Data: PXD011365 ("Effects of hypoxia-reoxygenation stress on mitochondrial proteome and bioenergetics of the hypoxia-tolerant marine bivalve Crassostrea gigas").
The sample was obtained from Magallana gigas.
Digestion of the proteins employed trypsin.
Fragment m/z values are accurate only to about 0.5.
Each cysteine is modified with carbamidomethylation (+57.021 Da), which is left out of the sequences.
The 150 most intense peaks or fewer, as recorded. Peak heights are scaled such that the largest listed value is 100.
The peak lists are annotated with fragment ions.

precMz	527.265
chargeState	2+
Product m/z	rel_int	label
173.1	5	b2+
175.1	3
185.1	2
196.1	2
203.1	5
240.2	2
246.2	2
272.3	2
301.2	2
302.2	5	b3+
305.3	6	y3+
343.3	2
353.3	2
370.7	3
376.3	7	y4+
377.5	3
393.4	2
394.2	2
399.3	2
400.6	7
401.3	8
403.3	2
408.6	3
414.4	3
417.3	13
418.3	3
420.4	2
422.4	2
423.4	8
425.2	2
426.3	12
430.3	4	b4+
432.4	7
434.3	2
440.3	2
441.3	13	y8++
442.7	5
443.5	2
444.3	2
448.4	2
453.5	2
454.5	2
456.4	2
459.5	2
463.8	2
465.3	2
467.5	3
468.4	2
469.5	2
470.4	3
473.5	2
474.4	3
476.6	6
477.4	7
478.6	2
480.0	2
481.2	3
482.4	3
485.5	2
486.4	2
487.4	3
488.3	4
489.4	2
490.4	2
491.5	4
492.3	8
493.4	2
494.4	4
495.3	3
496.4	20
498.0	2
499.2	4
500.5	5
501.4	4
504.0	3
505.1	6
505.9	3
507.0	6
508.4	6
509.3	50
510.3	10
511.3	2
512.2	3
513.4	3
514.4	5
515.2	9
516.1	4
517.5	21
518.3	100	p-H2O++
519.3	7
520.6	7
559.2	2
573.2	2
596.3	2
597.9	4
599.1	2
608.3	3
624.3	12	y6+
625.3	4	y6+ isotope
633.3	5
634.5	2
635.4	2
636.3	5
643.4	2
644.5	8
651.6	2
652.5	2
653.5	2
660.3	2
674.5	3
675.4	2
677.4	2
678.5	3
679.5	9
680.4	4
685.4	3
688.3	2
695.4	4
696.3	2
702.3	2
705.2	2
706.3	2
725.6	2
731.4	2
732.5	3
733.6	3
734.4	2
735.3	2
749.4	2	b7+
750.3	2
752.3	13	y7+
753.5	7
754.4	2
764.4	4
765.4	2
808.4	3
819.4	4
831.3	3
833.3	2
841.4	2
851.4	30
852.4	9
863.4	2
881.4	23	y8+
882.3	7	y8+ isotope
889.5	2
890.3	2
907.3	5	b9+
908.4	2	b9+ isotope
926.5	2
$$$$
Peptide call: TAEQTFAGTK - 99%
Modifications: none; Chemical formula: C45H72N12O17; Theoretical neutral mass: 1052.5138 Da; Intensity explained: 27%; Cleavages seen: 6 of 9; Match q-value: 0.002